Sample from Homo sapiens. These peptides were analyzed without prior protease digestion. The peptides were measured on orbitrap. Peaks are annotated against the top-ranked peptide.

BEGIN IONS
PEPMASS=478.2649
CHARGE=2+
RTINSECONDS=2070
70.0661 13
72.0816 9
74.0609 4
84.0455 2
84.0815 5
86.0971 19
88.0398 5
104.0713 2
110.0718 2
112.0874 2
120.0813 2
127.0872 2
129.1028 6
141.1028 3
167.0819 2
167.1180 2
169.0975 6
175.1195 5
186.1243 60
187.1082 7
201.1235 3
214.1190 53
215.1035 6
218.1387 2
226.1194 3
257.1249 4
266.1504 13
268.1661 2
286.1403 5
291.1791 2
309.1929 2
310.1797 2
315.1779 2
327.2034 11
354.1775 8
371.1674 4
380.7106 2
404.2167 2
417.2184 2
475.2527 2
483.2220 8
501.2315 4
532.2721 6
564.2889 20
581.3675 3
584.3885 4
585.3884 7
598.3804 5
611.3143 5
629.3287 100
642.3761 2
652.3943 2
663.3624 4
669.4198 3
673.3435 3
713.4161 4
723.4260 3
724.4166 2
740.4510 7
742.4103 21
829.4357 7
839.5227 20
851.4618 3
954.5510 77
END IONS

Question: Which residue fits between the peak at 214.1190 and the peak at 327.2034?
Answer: A gap of 113.0844 fits leucine or isoleucine (L/I), residue mass 113.0841.

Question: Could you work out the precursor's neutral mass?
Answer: Subtract 1.00728 from the m/z and multiply the result by 2: 954.515 Da.

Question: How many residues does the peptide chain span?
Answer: The peptide is 9 residues long.

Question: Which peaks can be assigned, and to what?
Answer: 404.2167 y_3; 475.2527 y_4; 532.2721 y_5; 629.3287 y_6; 742.4103 y_7; 214.1190 b_2; 327.2034 b_3; 129.1028 y_1-18; 611.3143 y_6-18; 309.1929 b_3-18; 310.1797 b_3-17; 186.1243 a_2; 226.1194 int PGA; 257.1249 int GAQ; 268.1661 int IPG; 354.1775 int PGAQ; 483.2220 int PGAQE; 70.0661 Imm-P; 72.0816 Imm-V; 84.0455 Imm-E-18; 84.0815 Imm-K-17; 86.0971 Imm-L/I

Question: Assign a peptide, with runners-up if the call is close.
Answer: {"NVIPGAQEK": 0.99}

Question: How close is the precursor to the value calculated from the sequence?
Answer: The mass error is +1.9 ppm, as the calculated m/z is 478.2640.

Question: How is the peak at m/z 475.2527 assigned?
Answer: Assignment for m/z 475.2527: y_4, i.e. the last 4 residues (AQEK), charge 1+.

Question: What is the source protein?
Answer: Protein NPAT (NPAT, Q14207), residues 191 to 199.

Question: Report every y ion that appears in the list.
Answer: y3, y4, y5, y6 and y7.